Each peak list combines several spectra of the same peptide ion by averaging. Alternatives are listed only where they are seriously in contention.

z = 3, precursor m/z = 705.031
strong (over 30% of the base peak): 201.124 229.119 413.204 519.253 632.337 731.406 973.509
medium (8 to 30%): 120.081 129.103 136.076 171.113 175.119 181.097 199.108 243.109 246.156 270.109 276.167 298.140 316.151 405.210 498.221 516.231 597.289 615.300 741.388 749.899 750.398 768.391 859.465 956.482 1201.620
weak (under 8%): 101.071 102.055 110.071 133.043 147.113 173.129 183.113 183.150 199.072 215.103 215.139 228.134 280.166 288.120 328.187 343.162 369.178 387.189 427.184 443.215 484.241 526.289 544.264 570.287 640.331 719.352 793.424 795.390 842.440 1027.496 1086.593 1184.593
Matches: {"VEVDTAPTVDLNQVLNETR": 0.99}
Elemental formula: C89H149N25O34
Source protein: Keratin, type I cuticular Ha4 (KRT34, O76011)
Residues: 211-229
Stretches of unproven order: V1-E2, P7-V9
Marked peaks: immonium Q at 101.071 | immonium E at 102.055 | int(PT-CO) at 171.113 | y_1 at 175.119 | int(PT-H2O) at 181.097 | int(PT) at 199.108 | a_2 at 201.124 | int(VD) at 215.103 | int(LN) at 228.134 | b_2 at 229.119 | int(NQ) at 243.109 | int(DTA-H2O) at 270.109 | y_2 at 276.167 | int(DTA) at 288.120 | int(VDT-H2O) at 298.140 | int(VDT) at 316.151 | b_3 at 328.187 | int(DLN) at 343.162 | int(VDTA) at 387.189 | y_3 at 405.210 | int(PTVD) at 413.204 | b_4 at 443.215 | y_4 at 519.253 | int(PTVDL) at 526.289 | b_5 at 544.264 | b_6-H2O at 597.289 | b_6 at 615.300 | y_5 at 632.337 | int(PTVDLN) at 640.331 | y_6 at 731.406 | y_13-NH3++ at 741.388 | y_13++ at 749.899 | y_13++ 13C at 750.398 | b_8-H2O at 795.390 | y_7-NH3 at 842.440 | y_7 at 859.465 | y_8-NH3 at 956.482 | y_8 at 973.509 | b_10 at 1027.496 | y_9 at 1086.593 | y_10-NH3 at 1184.593 | y_10 at 1201.620

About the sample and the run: Species sampled: Homo sapiens. MS2 fragmentation method: HCD.